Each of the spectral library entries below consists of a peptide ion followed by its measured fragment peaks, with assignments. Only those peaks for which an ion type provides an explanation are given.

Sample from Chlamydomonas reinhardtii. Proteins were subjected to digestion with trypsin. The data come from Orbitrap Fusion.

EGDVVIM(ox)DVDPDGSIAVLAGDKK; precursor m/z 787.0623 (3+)
187.11 195 = y3-17^2+
261.13 146 = int. IM(ox)
263.07 262 = int. M(ox)D
275.21 229 = y2
284.09 409 = b3-18
302.10 536 = b3
362.14 185 = int. M(ox)DV
373.17 590 = a4
376.15 198 = int. IM(ox)D
383.16 508 = b4-18
401.17 571 = b4
447.26 265 = y4
472.24 195 = a5
475.22 194 = int. VIM(ox)D
477.16 358 = int. M(ox)DVD
482.22 401 = b5-18
500.24 362 = b5
518.29 378 = y5
631.38 528 = y6
635.85 577 = y13^2+
730.45 295 = y7
800.41 239 = y16^2+
800.91 372 = y16^2+ M+1
801.48 387 = y8
873.93 494 = y17^2+
874.43 999 = y17^2+ M+1
930.47 486 = y18^2+
1270.70 437 = y13
1271.70 651 = y13 M+1
Probability: 0.99

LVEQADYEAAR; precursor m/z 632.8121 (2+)
136.08 65 = Imm-Y
175.12 112 = y1
185.16 999 = a2
201.12 77 = int. VE-28
213.16 522 = b2
229.12 70 = int. VE
240.10 223 = int. EQ-18
246.16 50 = y2
258.11 88 = int. EQ
317.19 220 = y3
342.20 92 = b3
357.18 38 = int. VEQ
446.23 227 = y4
453.21 58 = y8-18^2+
462.22 42 = y8^2+
470.26 41 = b4
526.74 80 = y9^2+
609.30 425 = y5
724.33 494 = y6
795.36 744 = y7
906.39 118 = y8-17
923.42 440 = y8
1034.45 121 = y9-18
1052.46 895 = y9
1151.53 103 = y10
Probability: 0.99

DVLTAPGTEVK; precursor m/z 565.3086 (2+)
86.10 529 = Imm-L/I
147.11 34 = y1
169.10 25 = int. AP
187.11 999 = a2
187.14 103 = int. LT-28
197.13 106 = int. LT-18
215.10 622 = b2
215.14 87 = int. LT
246.18 36 = y2
256.13 33 = int. PGT
315.68 77 = y6^2+
328.19 92 = b3
385.17 163 = int. PGTE
411.22 109 = b4-18
429.23 27 = b4
482.26 35 = b5-18
484.24 99 = int. PGTEV
533.29 31 = y5
612.33 34 = y6-18
630.34 887 = y6
701.38 319 = y7
802.43 350 = y8
915.51 201 = y9
Probability: 0.99

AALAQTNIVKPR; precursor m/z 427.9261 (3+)
101.07 366 = Imm-Q
115.09 958 = a2
143.08 577 = b2
157.13 466 = int. AL-28
175.12 154 = y1
185.13 362 = int. AL
200.10 339 = int. AQ
216.10 158 = int. TN
256.16 167 = b3
272.17 454 = y2
313.19 66 = int. LAQ
329.18 71 = int. TNI
400.27 544 = y3
414.26 272 = y7^2+
469.28 311 = y8-18^2+
469.78 501 = y8-17^2+
478.29 123 = y8^2+
499.33 863 = y4
504.80 142 = y9-18^2+
513.80 578 = y9^2+
570.35 81 = y10^2+
612.42 363 = y5
709.44 73 = y6-17
726.46 509 = y6
827.51 999 = y7
938.54 61 = y8-17
955.57 140 = y8
Probability: 0.99